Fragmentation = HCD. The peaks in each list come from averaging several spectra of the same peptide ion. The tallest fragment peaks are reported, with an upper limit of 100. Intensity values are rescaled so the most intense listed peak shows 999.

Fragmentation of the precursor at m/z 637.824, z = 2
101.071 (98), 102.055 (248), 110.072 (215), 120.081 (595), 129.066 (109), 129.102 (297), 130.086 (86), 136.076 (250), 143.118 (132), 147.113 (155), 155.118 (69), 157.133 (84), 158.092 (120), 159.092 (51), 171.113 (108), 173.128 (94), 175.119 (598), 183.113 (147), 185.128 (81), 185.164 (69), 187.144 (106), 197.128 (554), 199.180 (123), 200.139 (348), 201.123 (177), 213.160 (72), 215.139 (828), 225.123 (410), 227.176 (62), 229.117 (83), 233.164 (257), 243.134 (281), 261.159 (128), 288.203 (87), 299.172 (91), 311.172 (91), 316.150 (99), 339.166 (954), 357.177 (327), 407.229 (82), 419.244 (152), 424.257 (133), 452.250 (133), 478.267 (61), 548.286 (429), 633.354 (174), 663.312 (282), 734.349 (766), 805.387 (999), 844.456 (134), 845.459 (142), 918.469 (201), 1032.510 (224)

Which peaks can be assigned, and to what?
102.055 [a1], 157.133 [int LA-CO], 158.092 [y1-NH3], 175.119 [y1], 185.128 [int LA], 215.139 [a2], 225.123 [b2-H2O], 243.134 [b2], 288.203 [y2], 299.172 [int NLA], 339.166 [b3-H2O], 357.177 [b3], 419.244 [y3], 452.250 [b4-H2O], 548.286 [y4], 663.312 [y5], 734.349 [y6], 805.387 [y7], 918.469 [y8], 1032.510 [y9]

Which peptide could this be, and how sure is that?
ELNLAADEMLR
P(correct): 99%
Runners-up: none close

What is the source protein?
Uncharacterized HTH-type transcriptional regulator YfhH (yfhH, P37767), residues 194 to 204.

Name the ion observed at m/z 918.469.
m/z 918.469 corresponds to y8, i.e. the last 8 residues (LAADEMLR), charge 1+.

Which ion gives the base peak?
m/z 805.387 is assigned as y7, that is, the last 7 residues (AADEMLR), charge 1+.